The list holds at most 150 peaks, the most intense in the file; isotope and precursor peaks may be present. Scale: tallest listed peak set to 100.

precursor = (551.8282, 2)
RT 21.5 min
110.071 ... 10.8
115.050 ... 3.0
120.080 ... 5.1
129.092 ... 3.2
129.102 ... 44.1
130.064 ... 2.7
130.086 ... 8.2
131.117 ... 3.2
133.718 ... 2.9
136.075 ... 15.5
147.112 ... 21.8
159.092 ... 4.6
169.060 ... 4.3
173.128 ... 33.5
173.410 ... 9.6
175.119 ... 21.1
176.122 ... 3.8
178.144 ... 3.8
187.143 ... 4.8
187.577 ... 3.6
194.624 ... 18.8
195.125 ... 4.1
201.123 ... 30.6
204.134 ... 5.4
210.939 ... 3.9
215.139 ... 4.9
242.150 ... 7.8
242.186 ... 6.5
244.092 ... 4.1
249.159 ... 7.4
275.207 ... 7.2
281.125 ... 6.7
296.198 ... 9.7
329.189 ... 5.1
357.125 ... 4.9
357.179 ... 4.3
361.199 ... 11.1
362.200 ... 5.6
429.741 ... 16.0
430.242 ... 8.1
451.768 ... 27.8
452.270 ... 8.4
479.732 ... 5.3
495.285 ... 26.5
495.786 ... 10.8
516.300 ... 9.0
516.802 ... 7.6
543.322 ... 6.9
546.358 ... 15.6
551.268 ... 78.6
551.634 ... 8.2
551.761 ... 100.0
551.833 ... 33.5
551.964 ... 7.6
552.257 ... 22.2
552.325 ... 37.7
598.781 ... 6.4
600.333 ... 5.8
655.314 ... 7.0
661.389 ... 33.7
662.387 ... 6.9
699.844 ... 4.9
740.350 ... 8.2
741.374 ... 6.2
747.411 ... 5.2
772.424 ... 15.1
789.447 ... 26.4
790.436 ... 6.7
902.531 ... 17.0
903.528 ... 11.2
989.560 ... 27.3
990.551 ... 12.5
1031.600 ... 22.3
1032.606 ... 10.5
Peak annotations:
ion	m/z
y1-H2O	129.102
y1-NH3	130.086
y1	147.112
a2	173.128
internal TL-CO	187.143
b2	201.123
internal TL	215.139
internal LQ	242.150
internal LK	242.186
internal QD	244.092
y2	275.207
b3-H2O	296.198
y8^2	451.768
y8^2 M+1	452.270
y9^2	495.285
y9^2 M+1	495.786
y5	546.358
y6	661.389
y6 M+1	662.387
y7-NH3	772.424
y7	789.447
y8	902.531
y8 M+1	903.528
y9	989.560
Likeliest peptide: LSLQDGTLKK
Probability correct: 0.99
PTMs: none; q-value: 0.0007; Protein match: Nesprin-2 (SYNE2, Q8WXH0); Protein's organism: Homo sapiens; Residues the ladder does not order: G6-L8

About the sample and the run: Sample: Homo sapiens. Sample details: strain: HaCaT; material: keratinocyte cell lysate; medium: DMEM with 10% fetal bovine serum. The proteins had been digested by trypsin. Which instrument and fragmentation? Orbitrap Fusion and HCD.